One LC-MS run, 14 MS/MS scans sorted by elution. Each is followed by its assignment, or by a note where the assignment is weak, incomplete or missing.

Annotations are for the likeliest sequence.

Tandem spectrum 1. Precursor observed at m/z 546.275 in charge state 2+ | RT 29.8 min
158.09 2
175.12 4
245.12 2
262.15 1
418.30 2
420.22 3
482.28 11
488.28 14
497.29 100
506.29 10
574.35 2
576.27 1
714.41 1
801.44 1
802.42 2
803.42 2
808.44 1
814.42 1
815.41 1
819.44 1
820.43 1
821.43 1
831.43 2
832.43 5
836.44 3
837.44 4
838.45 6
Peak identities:
- y1, 175.12
- y2, 262.15
- y4, 420.22
- b1, 418.30
- y1-NH3, 158.09
- y2-NH3, 245.12
- y6-H3PO4, 576.27
- b3-H3PO4, 574.35
- b6-H3PO4, 819.44
- p-H3PO4 2+, 497.29
Plausible peptides:
- (+304.21)-LS(+79.97)SSASR, probable, 85%
- (+304.21)-LSS(+79.97)SASR, unlikely, 10%

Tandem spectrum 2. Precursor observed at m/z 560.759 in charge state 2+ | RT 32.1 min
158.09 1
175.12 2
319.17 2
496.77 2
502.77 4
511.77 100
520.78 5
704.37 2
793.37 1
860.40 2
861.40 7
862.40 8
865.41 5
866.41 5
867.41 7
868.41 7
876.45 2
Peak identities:
- y1, 175.12
- y3, 319.17
- y1-NH3, 158.09
- b4-H3PO4, 704.37
- p-H3PO4 2+, 511.77
Plausible peptides:
- (+304.21)-S(+79.97)GWSSGR, possible, 45%
- (+304.21)-SGWS(+79.97)SGR, possible, 40%

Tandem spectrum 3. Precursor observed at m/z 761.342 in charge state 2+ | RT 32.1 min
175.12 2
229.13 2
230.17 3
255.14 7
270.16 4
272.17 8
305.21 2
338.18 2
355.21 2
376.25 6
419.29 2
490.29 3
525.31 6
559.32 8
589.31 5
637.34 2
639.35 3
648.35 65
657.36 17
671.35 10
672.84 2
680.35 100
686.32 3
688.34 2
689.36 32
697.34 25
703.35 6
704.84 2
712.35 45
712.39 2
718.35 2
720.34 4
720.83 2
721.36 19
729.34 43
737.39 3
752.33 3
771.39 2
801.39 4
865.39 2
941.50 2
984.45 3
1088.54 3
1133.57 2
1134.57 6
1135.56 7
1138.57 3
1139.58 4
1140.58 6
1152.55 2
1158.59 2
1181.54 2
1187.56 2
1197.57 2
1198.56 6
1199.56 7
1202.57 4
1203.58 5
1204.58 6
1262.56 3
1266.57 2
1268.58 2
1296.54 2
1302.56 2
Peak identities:
- y1, 175.12
- y2, 272.17
- y5, 589.31
- y6, 718.35
- y7, 865.39
- b1, 376.25
- b2, 490.29
- y2-NH3, 255.14
- y3-CH4SO, 355.21
- y5-CH4SO, 525.31
- y7-CH4SO, 801.39
- b3-H3PO4, 559.32
- p-H3PO4 2+, 712.35
- p-CH4SO 2+, 729.34
- p-H2O 2+, 752.33
- tag ion, 305.21
Plausible peptides:
- (+304.21)-ANS(+79.97)M(+15.99)EGLM(+15.99)PR, confident, 99%

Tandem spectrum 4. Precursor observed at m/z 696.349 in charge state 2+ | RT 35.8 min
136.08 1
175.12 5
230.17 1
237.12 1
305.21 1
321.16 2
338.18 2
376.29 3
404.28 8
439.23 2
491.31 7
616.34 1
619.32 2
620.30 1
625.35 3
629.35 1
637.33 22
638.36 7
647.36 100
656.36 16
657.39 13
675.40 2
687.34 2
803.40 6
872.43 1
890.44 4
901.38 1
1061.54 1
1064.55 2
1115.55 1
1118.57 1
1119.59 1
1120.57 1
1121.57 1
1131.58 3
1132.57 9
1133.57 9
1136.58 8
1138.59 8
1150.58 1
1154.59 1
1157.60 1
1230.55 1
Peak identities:
- y1, 175.12
- y2, 338.18
- y3, 439.23
- y5, 637.33
- y7, 901.38
- b1, 404.28
- b2, 491.31
- y2-NH3, 321.16
- y5-H2O, 619.32
- y5-NH3, 620.30
- y7-H3PO4, 803.40
- y8-H3PO4, 890.44
- b4-H3PO4, 657.39
- b8-H3PO4, 1119.59
- a1, 376.29
- p-H3PO4 2+, 647.36
- p-H2O 2+, 687.34
- imm. Y, 136.08
- tag ion, 305.21
Plausible peptides:
- (+304.21)-VSPS(+79.97)PTTYR, confident, 99%

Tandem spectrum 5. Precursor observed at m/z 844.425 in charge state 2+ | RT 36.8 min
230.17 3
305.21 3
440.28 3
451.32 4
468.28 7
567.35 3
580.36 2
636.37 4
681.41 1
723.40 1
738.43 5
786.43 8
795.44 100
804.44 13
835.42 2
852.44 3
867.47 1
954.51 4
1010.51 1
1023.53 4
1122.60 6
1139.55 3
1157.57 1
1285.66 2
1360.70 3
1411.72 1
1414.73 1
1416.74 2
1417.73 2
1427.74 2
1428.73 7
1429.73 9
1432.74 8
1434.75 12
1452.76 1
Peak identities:
- y1, 451.32
- y2, 580.36
- y3, 681.41
- y4, 738.43
- y5, 867.47
- y6, 954.51
- b1, 468.28
- b2, 567.35
- y7-H3PO4, 1023.53
- y8-H3PO4, 1122.60
- b3-H3PO4, 636.37
- b4-H3PO4, 723.40
- b5-H3PO4, 852.44
- b7-H3PO4, 1010.51
- b8-H3PO4, 1139.55
- a1, 440.28
- p-H3PO4 2+, 795.44
- p-H2O 2+, 835.42
- tag ion, 305.21
Plausible peptides:
- (+304.21)-YVS(+79.97)SEGTEK(+304.21), confident, 98%

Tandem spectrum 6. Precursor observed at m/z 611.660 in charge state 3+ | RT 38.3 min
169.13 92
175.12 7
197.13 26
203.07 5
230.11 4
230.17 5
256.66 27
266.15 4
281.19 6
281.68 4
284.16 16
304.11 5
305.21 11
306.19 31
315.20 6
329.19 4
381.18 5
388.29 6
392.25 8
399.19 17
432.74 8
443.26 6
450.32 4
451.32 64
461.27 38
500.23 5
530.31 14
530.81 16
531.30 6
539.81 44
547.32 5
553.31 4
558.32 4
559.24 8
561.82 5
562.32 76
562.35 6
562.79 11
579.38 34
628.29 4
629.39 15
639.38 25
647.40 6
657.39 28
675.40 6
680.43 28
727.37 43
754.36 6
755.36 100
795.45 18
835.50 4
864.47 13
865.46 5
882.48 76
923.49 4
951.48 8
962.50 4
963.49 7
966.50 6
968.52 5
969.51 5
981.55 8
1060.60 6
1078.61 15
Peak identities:
- y1, 451.32
- y2, 579.38
- y3, 680.43
- y4, 795.45
- y5, 882.48
- y6, 981.55
- y7, 1078.61
- y7 2+, 539.81
- b1, 392.25
- b2, 559.24
- b4, 755.36
- b6, 951.48
- y2-NH3, 562.35
- y2-NH3 2+, 281.68
- y5-H2O, 864.47
- y5-NH3, 865.46
- y5-H2O 2+, 432.74
- y7-H2O, 1060.60
- y7-H2O 2+, 530.81
- y7-NH3 2+, 531.30
- b2-H3PO4, 461.27
- b3-H3PO4, 558.32
- b4-H3PO4, 657.39
- a4, 727.37
- a6, 923.49
- int PV-CO, 169.13
- int PV, 197.13
- int SD, 203.07
- int TQ, 230.11
- int PVS-H2O, 266.15
- int PVS, 284.16
- int SDT, 304.11
- int PVSD, 399.19
- int PVSDT, 500.23
- int PVSDTQ, 628.29
- tag ion, 305.21
Plausible peptides:
- (+304.21)-SS(+79.97)PVPVSDTQK(+304.21), confident, 98%

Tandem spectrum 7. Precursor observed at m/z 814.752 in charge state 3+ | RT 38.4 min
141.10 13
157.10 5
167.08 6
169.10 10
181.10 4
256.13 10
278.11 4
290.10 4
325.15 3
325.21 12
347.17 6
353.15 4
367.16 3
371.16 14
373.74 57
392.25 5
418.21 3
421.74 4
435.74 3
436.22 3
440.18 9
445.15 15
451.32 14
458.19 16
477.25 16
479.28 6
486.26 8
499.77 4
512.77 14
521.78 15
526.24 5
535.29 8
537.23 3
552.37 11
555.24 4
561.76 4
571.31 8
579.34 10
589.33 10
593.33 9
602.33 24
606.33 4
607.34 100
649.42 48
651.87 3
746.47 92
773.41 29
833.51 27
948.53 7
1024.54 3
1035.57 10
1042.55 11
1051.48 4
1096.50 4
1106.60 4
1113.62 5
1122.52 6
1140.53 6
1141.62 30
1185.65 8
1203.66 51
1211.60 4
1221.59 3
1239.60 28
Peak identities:
- y1, 451.32
- y2, 552.37
- y3, 649.42
- y3 2+, 325.21
- y4, 746.47
- y4 2+, 373.74
- y5, 833.51
- y6, 948.53
- y7, 1035.57
- y8, 1106.60
- y9, 1203.66
- y9 2+, 602.33
- y10 2+, 651.87
- b1, 392.25
- b2, 479.28
- b3, 607.34
- b8, 1140.53
- b9, 1239.60
- y9-H2O, 1185.65
- y9-H2O 2+, 593.33
- b3-H2O, 589.33
- b5-H3PO4, 773.41
- b7-H2O, 1051.48
- b8-H3PO4, 1042.55
- b8-H2O, 1122.52
- b9-H3PO4, 1141.62
- b9-H2O, 1221.59
- a3, 579.34
- a9, 1211.60
- int PA-CO, 141.10
- int PA, 169.10
- int PAS, 256.13
- int SDS, 290.10
- int PASD, 371.16
- int PASDS, 458.19
- int PASDSP, 555.24
Plausible peptides:
- (+304.21)-SSQPS(+79.97)PTAVPASDSPPTK(+304.21), confident, 99%

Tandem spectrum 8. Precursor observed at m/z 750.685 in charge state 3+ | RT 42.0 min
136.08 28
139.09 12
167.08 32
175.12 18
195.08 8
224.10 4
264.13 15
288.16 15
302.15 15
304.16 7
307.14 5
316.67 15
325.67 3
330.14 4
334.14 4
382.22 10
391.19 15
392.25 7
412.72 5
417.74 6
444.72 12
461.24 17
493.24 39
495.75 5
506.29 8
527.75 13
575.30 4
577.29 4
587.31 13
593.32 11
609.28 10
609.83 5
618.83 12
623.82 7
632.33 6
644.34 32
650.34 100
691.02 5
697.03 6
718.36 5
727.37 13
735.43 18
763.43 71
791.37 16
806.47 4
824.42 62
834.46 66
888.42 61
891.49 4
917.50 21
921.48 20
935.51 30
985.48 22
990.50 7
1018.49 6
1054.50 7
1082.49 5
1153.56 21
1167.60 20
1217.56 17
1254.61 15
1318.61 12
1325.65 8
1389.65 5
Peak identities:
- y1, 175.12
- y2, 304.16
- y3, 391.19
- y5, 587.31
- y6, 644.34
- y7, 791.37
- y8, 888.42
- y8 2+, 444.72
- y9, 985.48
- y9 2+, 493.24
- b1, 392.25
- b2, 506.29
- b3, 593.32
- b4, 650.34
- b5, 763.43
- b6, 834.46
- b7, 935.51
- y7-CH4SO, 727.37
- y8-CH4SO, 824.42
- y8-CH4SO 2+, 412.72
- y9-CH4SO, 921.48
- y9-CH4SO 2+, 461.24
- y10-H3PO4, 1054.50
- y10-H3PO4 2+, 527.75
- y11-H3PO4, 1217.56
- y11-H3PO4 2+, 609.28
- y12-H3PO4, 1318.61
- y13-H3PO4, 1389.65
- b4-H2O, 632.33
- b7-H2O, 917.50
- b9-H3PO4, 1167.60
- a5, 735.43
- a6, 806.47
- imm. Y, 136.08
Plausible peptides:
- (+304.21)-SNSGLATYS(+79.97)PPM(+15.99)GPVSER, confident, 99%

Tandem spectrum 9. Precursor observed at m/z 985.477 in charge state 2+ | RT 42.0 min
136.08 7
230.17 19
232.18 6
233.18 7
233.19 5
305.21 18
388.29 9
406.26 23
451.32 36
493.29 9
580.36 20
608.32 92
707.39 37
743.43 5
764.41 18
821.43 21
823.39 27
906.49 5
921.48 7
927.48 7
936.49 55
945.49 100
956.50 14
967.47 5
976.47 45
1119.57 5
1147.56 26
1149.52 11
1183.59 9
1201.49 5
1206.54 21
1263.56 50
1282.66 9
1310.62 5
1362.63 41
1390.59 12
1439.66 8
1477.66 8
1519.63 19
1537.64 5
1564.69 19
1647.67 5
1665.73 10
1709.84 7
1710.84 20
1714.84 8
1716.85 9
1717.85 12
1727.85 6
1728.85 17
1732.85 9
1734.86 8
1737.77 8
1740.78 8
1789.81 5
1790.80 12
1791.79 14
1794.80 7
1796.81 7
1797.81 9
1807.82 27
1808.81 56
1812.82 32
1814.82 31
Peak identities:
- y1, 451.32
- y2, 580.36
- y3, 823.39
- y5, 1149.52
- y6, 1206.54
- y7, 1263.56
- y8, 1362.63
- y9, 1477.66
- y10, 1564.69
- b1, 406.26
- b2, 493.29
- b3, 608.32
- b4, 707.39
- b5, 764.41
- b6, 821.43
- b8, 1147.56
- b9, 1390.59
- b10, 1519.63
- a8, 1119.57
- p-H3PO4 2+, 936.49
- p-H2O 2+, 976.47
- imm. Y, 136.08
- tag ion, 305.21
Plausible peptides:
- (+304.21)-TSDVGGYYY(+79.97)EK(+304.21), confident, 98%

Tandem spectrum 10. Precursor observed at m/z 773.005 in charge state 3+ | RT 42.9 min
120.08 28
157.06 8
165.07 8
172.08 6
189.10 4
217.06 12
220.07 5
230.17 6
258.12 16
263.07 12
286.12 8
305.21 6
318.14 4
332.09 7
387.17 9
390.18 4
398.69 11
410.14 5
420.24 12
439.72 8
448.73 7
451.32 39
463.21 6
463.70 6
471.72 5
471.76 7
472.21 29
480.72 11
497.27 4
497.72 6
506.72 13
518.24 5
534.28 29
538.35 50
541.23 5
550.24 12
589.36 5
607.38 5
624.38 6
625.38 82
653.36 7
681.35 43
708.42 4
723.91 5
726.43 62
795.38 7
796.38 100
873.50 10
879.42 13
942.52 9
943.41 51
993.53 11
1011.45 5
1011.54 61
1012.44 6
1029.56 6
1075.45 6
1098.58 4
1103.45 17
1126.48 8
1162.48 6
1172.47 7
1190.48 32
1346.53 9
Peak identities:
- y1, 451.32
- y2, 538.35
- y3, 625.38
- y4, 726.43
- y5, 873.50
- b1, 420.24
- b2, 534.28
- b3, 681.35
- b4, 796.38
- b5, 943.41
- b6, 1103.45
- b7, 1190.48
- y3-H2O, 607.38
- y4-H2O, 708.42
- y6-H3PO4, 942.52
- y6-H3PO4 2+, 471.76
- y7-H3PO4, 1029.56
- b5-CH4SO, 879.42
- b7-CH4SO, 1126.48
- b7-H2O, 1172.47
- b9-H3PO4, 1346.53
- a3, 653.36
- a6, 1075.45
- a7, 1162.48
- int DM(+15.99), 263.07
- int FDM(+15.99), 410.14
- imm. F, 120.08
- tag ion, 305.21
Plausible peptides:
- (+304.21)-DNFDM(+15.99)C(+57.02)SSS(+79.97)FTSSK(+304.21), probable, 90%
- (+304.21)-DNFDM(+15.99)C(+57.02)SS(+79.97)SFTSSK(+304.21), unlikely, 10%

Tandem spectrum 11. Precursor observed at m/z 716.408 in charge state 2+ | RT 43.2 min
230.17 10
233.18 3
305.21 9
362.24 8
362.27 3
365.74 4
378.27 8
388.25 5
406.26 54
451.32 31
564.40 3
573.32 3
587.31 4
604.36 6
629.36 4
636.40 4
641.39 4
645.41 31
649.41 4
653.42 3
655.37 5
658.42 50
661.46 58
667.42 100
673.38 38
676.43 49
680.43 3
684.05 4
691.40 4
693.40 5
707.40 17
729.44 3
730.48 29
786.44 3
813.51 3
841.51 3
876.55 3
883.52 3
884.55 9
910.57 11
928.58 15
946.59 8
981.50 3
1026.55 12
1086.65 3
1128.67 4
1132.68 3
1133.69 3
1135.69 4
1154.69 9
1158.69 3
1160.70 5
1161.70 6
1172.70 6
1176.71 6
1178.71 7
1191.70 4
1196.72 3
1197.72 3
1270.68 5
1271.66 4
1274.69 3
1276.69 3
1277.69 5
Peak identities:
- y1, 451.32
- y2, 564.40
- y3, 661.46
- y6, 1026.55
- b1, 406.26
- b3, 604.36
- b6, 981.50
- y4-H3PO4, 730.48
- y4-H3PO4 2+, 365.74
- y6-H3PO4, 928.58
- b4-H3PO4, 673.38
- b6-H3PO4, 883.52
- a1, 378.27
- p-H3PO4 2+, 667.42
- p-H2O 2+, 707.40
- tag ion, 305.21
Plausible peptides:
- (+304.21)-TPTS(+79.97)PIK(+304.21), likely, 65%
- (+304.21)-TPTS(+79.97)PLK(+304.21), unlikely, 30%

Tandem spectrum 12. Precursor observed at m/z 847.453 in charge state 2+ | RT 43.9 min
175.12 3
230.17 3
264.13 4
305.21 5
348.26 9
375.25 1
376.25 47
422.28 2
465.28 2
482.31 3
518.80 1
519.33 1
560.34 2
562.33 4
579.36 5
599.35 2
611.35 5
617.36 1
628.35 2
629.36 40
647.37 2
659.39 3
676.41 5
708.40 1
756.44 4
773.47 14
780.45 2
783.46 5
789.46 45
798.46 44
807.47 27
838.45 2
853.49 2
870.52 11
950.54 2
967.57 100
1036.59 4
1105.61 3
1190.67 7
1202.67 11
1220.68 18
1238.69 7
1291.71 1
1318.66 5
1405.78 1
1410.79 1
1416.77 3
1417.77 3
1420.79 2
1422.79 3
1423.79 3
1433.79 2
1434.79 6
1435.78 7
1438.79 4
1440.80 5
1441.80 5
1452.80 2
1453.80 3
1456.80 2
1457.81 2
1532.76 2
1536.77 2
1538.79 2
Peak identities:
- y1, 175.12
- y4, 482.31
- y5, 579.36
- y6, 676.41
- y7, 773.47
- y8, 870.52
- y9, 967.57
- y12, 1318.66
- b1, 376.25
- b3, 560.34
- y4-NH3, 465.28
- y5-NH3, 562.33
- y6-NH3, 659.39
- y7-NH3, 756.44
- y8-NH3, 853.49
- y9-NH3, 950.54
- y10-H3PO4, 1036.59
- y10-H3PO4 2+, 518.80
- y12-H3PO4, 1220.68
- b4-H3PO4, 629.36
- a1, 348.26
- p-H3PO4 2+, 798.46
- p-H2O 2+, 838.45
- int PPPPPL, 599.35
- tag ion, 305.21
Plausible peptides:
- (+304.21)-APSS(+79.97)PPPPPPPLR, confident, 99%

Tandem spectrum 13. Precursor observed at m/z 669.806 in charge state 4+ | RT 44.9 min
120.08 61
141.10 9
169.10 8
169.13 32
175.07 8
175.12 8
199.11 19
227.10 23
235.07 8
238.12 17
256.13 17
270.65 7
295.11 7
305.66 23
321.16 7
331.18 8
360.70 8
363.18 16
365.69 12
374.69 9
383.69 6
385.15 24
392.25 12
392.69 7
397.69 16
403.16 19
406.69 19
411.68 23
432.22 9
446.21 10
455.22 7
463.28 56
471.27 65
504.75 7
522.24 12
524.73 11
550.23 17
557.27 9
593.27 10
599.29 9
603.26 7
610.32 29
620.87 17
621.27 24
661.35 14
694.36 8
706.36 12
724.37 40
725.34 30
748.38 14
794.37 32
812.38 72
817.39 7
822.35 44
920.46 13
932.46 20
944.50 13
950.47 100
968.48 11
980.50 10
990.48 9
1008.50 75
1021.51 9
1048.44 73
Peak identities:
- y1, 175.12
- y5, 471.27
- y8, 822.35
- y8 2+, 411.68
- y10, 1048.44
- y10 2+, 524.73
- b1, 392.25
- b2, 463.28
- b3, 610.32
- b4, 725.34
- b5, 812.38
- b7, 1008.50
- y6-H3PO4 2+, 270.65
- y8-H3PO4, 724.37
- y8-NH3 2+, 403.16
- y10-H3PO4, 950.47
- y11-H3PO4, 1021.51
- b4-CH4SO, 661.35
- b5-CH4SO, 748.38
- b5-H2O, 794.37
- b7-CH4SO, 944.50
- b7-H2O, 990.48
- a7, 980.50
- int PA-CO, 141.10
- int PA, 169.10
- int PE-CO, 199.11
- int PE, 227.10
- int SM(+15.99), 235.07
- int PAS-H2O, 238.12
- int PAS, 256.13
- int M(+15.99)F, 295.11
- int PASM(+15.99)F, 550.23
- int PVPASM(+15.99), 599.29
- int PASM(+15.99)FA, 621.27
- imm. F, 120.08
Plausible peptides:
- (+304.21)-SAM(+15.99)DSPVPASM(+15.99)FAPEPSS(+79.97)PGAAR, probable, 95%

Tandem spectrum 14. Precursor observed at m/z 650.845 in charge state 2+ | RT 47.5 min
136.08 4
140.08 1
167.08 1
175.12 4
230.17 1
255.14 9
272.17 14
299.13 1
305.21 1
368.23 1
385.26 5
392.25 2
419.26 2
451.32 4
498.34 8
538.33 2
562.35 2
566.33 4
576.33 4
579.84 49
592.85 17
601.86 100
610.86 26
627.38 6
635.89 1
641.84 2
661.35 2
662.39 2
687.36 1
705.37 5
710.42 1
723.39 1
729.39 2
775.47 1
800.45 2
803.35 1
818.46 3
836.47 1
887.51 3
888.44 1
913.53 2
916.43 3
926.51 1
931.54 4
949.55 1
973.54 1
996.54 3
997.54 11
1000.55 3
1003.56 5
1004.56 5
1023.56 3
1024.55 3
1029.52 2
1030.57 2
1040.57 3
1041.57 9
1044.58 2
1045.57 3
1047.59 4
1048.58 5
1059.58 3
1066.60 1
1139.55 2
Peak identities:
- y1, 175.12
- y2, 272.17
- y3, 385.26
- y4, 498.34
- y5, 627.38
- b1, 392.25
- b4, 803.35
- b5, 916.43
- b6, 1029.52
- y2-NH3, 255.14
- y3-NH3, 368.23
- y6-H3PO4, 710.42
- b3-H3PO4, 576.33
- b4-H3PO4, 705.37
- b5-H3PO4, 818.46
- b6-H3PO4, 931.54
- a5, 888.44
- p-H3PO4 2+, 601.86
- p-H2O 2+, 641.84
- tag ion, 305.21
Plausible peptides:
- (+304.21)-STT(+79.97)ELLPR, likely, 75%
- (+304.21)-ST(+79.97)TELLPR, unlikely, 20%

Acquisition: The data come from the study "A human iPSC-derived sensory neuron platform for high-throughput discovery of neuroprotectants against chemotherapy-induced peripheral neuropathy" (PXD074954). Species: Homo sapiens. Sample conditions: run type: fraction series; extract: Fe-NTA phosphopeptide enrichment; fraction: 14. Digestion enzyme: trypsin. Mass spectrometer: Orbitrap Ascend. Fragmentation method: HCD.